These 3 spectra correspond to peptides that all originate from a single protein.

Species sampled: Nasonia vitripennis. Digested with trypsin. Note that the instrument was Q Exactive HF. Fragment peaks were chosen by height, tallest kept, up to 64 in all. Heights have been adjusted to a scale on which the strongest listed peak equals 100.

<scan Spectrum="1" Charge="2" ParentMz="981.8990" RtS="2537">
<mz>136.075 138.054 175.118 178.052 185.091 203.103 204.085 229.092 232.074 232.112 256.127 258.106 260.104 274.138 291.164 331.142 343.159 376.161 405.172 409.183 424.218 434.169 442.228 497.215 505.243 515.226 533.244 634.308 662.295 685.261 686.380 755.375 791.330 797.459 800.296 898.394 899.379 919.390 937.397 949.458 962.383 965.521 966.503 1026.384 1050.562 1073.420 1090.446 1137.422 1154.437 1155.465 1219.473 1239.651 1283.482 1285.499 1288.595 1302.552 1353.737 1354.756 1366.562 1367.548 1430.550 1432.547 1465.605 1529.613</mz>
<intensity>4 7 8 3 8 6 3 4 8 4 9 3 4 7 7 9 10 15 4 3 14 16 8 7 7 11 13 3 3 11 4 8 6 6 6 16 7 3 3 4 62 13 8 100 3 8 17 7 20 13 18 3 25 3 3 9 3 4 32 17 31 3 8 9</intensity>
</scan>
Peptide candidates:
* TTAC(+57.02)VFEQPEDM(+15.99)ESM(+15.99)R [very strong]
Fragment assignments:
  175.118 y1
  185.091 b2-H2O
  203.103 b2
  232.074 int(AC(+57.02))
  232.112 int(C(+57.02)V-CO)
  256.127 b3-H2O
  258.106 int(EQ)
  260.104 int(C(+57.02)V)
  274.138 b3
  331.142 int(AC(+57.02)V)
  405.172 int(FEQ)
  409.183 y3
  434.169 b4
  505.243 a5
  515.226 b5-H2O
  533.244 b5
  662.295 b6-H2O
  685.261 y5
  791.330 b7-H2O
  800.296 y6
  919.390 b8-H2O
  937.397 b8
  962.383 y8-CH4SO
  1026.384 y8
  1090.446 y9-CH4SO
  1137.422 y9-NH3
  1154.437 y9
  1283.482 y10
  1430.550 y11
  1529.613 y12

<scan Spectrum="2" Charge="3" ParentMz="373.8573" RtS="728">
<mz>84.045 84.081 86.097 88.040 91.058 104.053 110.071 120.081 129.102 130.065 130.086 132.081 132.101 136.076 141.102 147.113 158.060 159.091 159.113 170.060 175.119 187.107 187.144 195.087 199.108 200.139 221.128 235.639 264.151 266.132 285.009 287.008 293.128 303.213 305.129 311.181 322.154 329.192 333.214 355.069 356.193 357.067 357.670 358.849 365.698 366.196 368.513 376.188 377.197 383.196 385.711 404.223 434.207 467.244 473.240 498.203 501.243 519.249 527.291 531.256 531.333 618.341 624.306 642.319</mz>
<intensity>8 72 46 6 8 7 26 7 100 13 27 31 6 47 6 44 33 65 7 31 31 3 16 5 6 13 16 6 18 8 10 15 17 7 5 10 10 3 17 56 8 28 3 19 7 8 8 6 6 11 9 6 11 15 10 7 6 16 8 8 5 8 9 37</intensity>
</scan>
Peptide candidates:
* WYKDGHSVK [very strong]
Fragment assignments:
  84.081 imm K-NH3
  88.040 imm D
  110.071 imm H
  129.102 y1-H2O
  130.086 y1-NH3
  136.076 imm Y
  147.113 y1
  159.091 imm W
  235.639 y4++
  264.151 y5++
  322.154 a2
  333.214 y3
  377.197 y7-NH3++
  385.711 y7++
  467.244 y8++
  527.291 y5
  624.306 y6-H2O
  642.319 y6

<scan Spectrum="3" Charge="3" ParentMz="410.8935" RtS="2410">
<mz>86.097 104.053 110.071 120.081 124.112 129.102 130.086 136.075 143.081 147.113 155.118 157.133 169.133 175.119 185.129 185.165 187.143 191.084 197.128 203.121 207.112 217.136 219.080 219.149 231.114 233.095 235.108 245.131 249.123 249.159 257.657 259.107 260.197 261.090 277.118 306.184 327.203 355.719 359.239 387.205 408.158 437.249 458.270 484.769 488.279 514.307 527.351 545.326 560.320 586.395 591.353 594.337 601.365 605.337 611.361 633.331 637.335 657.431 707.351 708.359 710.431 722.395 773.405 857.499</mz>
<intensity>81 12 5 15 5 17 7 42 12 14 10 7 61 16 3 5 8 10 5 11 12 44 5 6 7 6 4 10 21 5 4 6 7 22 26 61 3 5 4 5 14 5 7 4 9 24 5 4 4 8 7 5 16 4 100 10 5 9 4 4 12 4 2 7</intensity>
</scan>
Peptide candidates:
* LMEFVPPNKR [very strong]
Fragment assignments:
  86.097 imm L/I
  104.053 imm M
  120.081 imm F
  169.133 int(VP-CO)
  175.119 y1
  197.128 int(VP)
  217.136 a2
  233.095 int(ME-CO)
  245.131 b2
  249.123 int(EF-CO)
  257.657 y4++
  259.107 int(EF-H2O)
  261.090 int(ME)
  277.118 int(EF)
  306.184 y5++
  355.719 y6++
  408.158 int(MEF)
  437.249 int(PPNK)
  484.769 y8-H2O++
  514.307 y4
  594.337 y5-NH3
  611.361 y5
  710.431 y6
  857.499 y7

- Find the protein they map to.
  W2 domain-containing protein (100115368, A0A7M7LUF7).

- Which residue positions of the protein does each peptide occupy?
  TTACVFEQPEDMESMR (95-110), LMEFVPPNKR (217-226), WYKDGHSVK (382-390).

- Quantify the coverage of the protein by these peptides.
  Together they cover 35 out of 420 residues (8%).